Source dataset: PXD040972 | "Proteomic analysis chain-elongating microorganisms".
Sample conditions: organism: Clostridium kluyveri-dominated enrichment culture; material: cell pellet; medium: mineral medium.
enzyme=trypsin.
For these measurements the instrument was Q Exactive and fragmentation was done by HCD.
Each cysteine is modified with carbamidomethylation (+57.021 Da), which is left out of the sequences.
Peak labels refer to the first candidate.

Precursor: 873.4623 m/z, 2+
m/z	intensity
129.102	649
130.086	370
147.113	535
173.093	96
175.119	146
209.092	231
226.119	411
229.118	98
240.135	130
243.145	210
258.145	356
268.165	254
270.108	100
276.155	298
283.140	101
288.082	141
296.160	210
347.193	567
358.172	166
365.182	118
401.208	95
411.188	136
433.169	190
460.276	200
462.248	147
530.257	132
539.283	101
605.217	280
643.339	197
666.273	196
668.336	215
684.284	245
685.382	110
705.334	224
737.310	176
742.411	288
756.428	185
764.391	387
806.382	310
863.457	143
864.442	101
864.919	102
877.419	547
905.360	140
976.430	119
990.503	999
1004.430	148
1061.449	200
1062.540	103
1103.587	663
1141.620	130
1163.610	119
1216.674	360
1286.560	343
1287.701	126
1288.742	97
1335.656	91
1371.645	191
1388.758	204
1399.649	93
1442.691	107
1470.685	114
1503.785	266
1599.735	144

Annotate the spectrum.
990.503 is y10; 1103.587 is y11; 877.419 is y9; 226.119 is b2-NH3; 1216.674 is y12; 806.382 is y8; 1503.785 is y15; 705.334 is y7; 243.145 is b2; 1388.758 is y14; 643.339 is b6; 756.428 is b7; 358.172 is b3; 462.248 is y4; 175.119 is y1; 530.257 is b5; 1287.701 is y13

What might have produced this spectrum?
- NKDTALILATGGEGMVR (secure)

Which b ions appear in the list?
b2, b3, b5, b6 and b7.

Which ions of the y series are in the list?
y1, y4, y7, y8, y9, y10, y11, y12, y13, y14 and y15.

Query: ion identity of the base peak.
That's y10 at m/z 990.503, in other words the last 10 residues (LATGGEGMVR), charge 1+.